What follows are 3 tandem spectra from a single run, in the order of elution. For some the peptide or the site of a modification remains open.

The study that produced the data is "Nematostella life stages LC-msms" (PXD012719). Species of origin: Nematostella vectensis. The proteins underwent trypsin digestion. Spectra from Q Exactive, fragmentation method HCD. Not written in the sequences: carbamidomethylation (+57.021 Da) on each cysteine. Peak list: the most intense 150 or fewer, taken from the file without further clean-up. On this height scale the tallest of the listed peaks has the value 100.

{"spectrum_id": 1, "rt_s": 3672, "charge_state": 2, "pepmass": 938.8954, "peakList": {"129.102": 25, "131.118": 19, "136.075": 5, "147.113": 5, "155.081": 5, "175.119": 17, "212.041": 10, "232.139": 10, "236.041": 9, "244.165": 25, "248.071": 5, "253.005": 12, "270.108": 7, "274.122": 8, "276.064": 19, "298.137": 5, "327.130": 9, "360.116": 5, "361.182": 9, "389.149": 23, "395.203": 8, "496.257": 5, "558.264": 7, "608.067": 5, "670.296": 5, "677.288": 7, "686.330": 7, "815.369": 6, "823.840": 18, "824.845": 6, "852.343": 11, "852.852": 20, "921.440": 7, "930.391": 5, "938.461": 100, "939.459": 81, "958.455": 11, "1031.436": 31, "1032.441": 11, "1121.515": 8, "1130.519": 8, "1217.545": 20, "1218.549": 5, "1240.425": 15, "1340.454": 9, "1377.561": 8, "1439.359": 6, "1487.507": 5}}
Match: TAGPGDCSVTDEQYGYR via the M+1 peak 99%
Protein: MRH domain-containing protein (NEMVEDRAFT_v1g200061, A7RPB2)
Taxon: Nematostella vectensis
Order not shown by the fragments: T1-A2, P4-D6, G15-Y16
Interpreted peaks: 136.075 (immonium Y), 155.081 (b2-H2O), 175.119 (y1), 270.108 (int PGD), 327.130 (int GPGD), 395.203 (y3), 558.264 (y4), 686.330 (y5), 815.369 (y6), 823.840 (y14++), 852.343 (y15++), 852.852 (y15++ isotope), 930.391 (y7), 1031.436 (y8), 1032.441 (y8 isotope), 1130.519 (y9), 1217.545 (y10), 1218.549 (y10 isotope), 1377.561 (y11)

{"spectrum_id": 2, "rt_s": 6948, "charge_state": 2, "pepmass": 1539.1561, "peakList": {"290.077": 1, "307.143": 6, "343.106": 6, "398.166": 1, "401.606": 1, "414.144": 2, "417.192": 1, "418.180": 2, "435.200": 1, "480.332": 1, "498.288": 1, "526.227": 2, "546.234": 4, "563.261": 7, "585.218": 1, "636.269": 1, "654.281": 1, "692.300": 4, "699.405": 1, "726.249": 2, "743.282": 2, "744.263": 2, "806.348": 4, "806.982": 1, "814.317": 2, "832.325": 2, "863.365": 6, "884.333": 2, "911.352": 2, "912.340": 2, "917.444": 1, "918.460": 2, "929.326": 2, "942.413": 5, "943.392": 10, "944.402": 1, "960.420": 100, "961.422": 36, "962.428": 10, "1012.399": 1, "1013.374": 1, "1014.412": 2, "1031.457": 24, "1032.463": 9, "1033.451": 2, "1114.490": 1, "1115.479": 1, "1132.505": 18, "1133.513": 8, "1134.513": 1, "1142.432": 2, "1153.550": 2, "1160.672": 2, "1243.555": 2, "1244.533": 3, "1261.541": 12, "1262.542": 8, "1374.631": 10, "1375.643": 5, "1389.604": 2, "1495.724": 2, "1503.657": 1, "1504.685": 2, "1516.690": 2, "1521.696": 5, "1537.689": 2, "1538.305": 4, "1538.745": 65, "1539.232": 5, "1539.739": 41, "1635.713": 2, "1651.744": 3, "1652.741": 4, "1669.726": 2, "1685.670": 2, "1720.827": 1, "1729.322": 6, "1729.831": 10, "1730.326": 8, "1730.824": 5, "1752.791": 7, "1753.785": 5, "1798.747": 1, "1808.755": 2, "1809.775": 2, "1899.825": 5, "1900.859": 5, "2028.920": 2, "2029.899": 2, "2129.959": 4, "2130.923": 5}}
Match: ECAANGGTWTEFTNYLETAPGNEQQCK via the M+1 peak 85% or ECAAN[Deamidated]GGTWTEFTNYLETAPGNEQQCK 10%
Either deamidation, or the instrument picked a heavier isotope.
Protein: Protein DD3-3 (NEMVEDRAFT_v1g237252, A7SGR6)
Taxon: Nematostella vectensis
Order not shown by the fragments: E1-C2, A3-W9, N14-Y15, C26-K27
Interpreted peaks under the best match: 290.077 (b2), 307.143 (y2), 343.106 (b3-H2O), 398.166 (int PGNE), 414.144 (b4-H2O), 417.192 (y3-H2O), 418.180 (y3-NH3), 435.200 (y3), 526.227 (int FTNY), 546.234 (y4-NH3), 563.261 (y4), 585.218 (b6-H2O), 654.281 (int PGNEQQ), 692.300 (y5), 743.282 (b8-H2O), 744.263 (b8-NH3), 806.348 (y6), 863.365 (y7), 942.413 (y8-H2O), 943.392 (y8-NH3), 944.402 (y8-NH3 isotope), 960.420 (y8), 961.422 (y8 isotope), 962.428 (y8 2nd isotope), 1014.412 (y9-NH3), 1031.457 (y9), 1032.463 (y9 isotope), 1114.490 (y10-H2O), 1115.479 (y10-NH3), 1132.505 (y10), 1133.513 (y10 isotope), 1134.513 (y10 2nd isotope), 1243.555 (y11-H2O), 1244.533 (y11-NH3), 1261.541 (y11), 1262.542 (y11 isotope), 1374.631 (y12), 1375.643 (y12 isotope), 1651.744 (y14), 1652.741 (y14 isotope), 1685.670 (b15-NH3), 1752.791 (y15), 1753.785 (y15 isotope), 1798.747 (b16-NH3), 1899.825 (y16), 2028.920 (y17), 2129.959 (y18)

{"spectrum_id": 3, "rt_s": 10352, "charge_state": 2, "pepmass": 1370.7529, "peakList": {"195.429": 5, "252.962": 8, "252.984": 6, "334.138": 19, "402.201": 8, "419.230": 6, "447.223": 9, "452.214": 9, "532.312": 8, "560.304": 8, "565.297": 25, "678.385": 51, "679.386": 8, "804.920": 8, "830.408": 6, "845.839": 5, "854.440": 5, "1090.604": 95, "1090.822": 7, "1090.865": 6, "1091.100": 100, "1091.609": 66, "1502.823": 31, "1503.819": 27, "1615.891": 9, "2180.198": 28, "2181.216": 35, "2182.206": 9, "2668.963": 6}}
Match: EGFLLPPEQIIPTALETFNGVIAAAK via the M+1 peak 60%
Interpreted peaks: 334.138 (b3), 419.230 (a4), 447.223 (b4), 452.214 (int PPEQ), 532.312 (a5), 560.304 (b5), 565.297 (int PPEQI), 678.385 (int PPEQII), 679.386 (int PPEQII isotope), 1090.604 (y21++), 1091.100 (y21++ isotope), 1091.609 (y21++ 2nd isotope), 1502.823 (y15), 1503.819 (y15 isotope), 1615.891 (y16), 2180.198 (y21), 2181.216 (y21 isotope), 2182.206 (y21 2nd isotope)